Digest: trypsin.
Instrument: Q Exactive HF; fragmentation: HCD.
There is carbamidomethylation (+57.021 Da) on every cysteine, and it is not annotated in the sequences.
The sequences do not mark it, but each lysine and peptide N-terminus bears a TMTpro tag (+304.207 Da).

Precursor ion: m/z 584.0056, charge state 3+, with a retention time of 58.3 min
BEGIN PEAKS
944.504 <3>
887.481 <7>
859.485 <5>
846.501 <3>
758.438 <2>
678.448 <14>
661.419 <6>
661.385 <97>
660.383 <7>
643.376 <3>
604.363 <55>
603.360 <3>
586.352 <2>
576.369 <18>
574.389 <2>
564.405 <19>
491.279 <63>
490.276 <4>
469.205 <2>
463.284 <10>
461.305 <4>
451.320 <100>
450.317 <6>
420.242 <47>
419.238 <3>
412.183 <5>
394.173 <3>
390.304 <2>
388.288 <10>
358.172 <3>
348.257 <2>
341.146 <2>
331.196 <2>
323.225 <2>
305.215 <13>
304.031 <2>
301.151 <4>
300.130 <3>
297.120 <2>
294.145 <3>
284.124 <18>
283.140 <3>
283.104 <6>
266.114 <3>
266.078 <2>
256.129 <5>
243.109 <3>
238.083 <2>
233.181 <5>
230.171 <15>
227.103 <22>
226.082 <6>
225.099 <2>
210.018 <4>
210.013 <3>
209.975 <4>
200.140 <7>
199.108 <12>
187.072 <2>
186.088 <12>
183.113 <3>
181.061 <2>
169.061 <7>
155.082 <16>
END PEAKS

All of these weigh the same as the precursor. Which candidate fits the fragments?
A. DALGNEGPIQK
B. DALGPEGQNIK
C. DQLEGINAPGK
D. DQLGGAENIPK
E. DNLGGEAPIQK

Option B: DALGPEGQNIK. Matched b and y ions: 5 for A, 10 for B, 3 for C, 3 for D and 2 for E.

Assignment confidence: 99%
Assigned peaks: 155.082 = internal GP, 169.061 = internal EG-H2O, 186.088 = internal GQ, 187.072 = internal EG, 199.108 = internal PE-CO, 227.103 = internal PE, 243.109 = internal QN, 266.114 = internal GPE-H2O, 284.124 = internal GPE, 300.130 = internal GQN, 305.215 = cleaved tag, 341.146 = internal GPEG, 412.183 = internal PEGQ, 420.242 = b1, 451.320 = y1, 463.284 = a2, 491.279 = b2, 564.405 = y2, 576.369 = a3, 586.352 = b3-H2O, 604.363 = b3, 643.376 = b4-H2O, 661.385 = b4, 661.419 = y3-NH3, 678.448 = y3, 758.438 = b5, 846.501 = y5-NH3, 859.485 = a6, 887.481 = b6, 944.504 = b7